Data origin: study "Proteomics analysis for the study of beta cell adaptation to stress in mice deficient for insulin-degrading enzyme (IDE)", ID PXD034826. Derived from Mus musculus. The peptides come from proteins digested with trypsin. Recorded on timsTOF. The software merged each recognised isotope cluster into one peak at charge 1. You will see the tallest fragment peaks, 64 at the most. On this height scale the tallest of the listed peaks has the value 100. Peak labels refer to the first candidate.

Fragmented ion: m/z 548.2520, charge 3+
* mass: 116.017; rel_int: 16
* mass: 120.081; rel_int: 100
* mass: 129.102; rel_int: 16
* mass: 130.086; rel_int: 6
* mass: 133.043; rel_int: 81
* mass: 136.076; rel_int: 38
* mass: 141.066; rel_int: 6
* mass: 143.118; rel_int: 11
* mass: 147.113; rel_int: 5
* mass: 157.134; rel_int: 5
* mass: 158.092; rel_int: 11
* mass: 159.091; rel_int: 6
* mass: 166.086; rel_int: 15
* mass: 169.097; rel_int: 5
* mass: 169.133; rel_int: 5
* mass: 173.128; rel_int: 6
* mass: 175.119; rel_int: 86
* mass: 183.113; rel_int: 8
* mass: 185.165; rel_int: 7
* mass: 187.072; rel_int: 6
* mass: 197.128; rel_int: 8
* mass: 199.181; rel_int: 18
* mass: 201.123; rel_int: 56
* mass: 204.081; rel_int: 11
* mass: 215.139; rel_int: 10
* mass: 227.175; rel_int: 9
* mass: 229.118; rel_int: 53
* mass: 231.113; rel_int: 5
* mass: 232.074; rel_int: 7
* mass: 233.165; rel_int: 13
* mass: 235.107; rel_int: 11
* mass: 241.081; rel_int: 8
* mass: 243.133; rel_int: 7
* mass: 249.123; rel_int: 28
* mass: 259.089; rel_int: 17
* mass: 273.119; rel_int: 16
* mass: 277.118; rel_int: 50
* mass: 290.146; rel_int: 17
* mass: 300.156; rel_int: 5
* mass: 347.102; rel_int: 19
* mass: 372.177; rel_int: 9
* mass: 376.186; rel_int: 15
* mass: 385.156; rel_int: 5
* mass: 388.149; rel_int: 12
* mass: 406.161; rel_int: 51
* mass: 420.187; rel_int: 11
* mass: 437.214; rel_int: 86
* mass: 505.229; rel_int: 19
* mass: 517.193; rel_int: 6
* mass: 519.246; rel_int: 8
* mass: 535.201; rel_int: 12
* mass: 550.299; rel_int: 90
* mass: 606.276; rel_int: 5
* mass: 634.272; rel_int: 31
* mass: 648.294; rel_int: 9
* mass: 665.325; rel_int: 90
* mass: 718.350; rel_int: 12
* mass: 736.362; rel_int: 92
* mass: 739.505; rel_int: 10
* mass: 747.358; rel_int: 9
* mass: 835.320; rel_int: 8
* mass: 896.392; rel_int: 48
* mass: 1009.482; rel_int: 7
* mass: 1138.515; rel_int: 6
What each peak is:
120.08	imm(F)
133.04	imm(C(cam))
158.09	y1-NH3
175.12	y1
187.07	int(AD)
201.12	a2
204.08	int(C[Carbamidomethyl]A-CO)
215.14	int(EL-CO)
229.12	b2
232.07	int(C[Carbamidomethyl]A)
243.13	int(EL)
249.12	int(EF-CO)
273.12	y2-NH3
277.12	int(EF)
290.15	y2
300.16	int(ADL)
347.10	int(C[Carbamidomethyl]AD)
372.18	int(EEL)
376.19	b3
388.15	int(EFE-H2O)
406.16	int(EFE)
420.19	y3-NH3
437.21	y3
505.23	b4
519.25	int(FEEL)
535.20	int(EFEE)
550.30	y4
606.28	a5
634.27	b5
648.29	y5-NH3
665.33	y5
718.35	y6-H2O
736.36	y6
747.36	b6
896.39	y7
1009.48	y8
1138.52	y9
Rank 1: VEFEELC[Carbamidomethyl]ADLFDR - high, 99%
Molecular formula: C72H107N17O25S
Explained intensity: 81%
Cleavages seen: 11 of 12
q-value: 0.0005
From protein: Hypoxia up-regulated protein 1 (Hyou1, Q9JKR6)
Protein positions: 346-358
Taxon: Mus musculus
Observed mass: 1641.734 Da
Order not shown by the fragments: V1-E2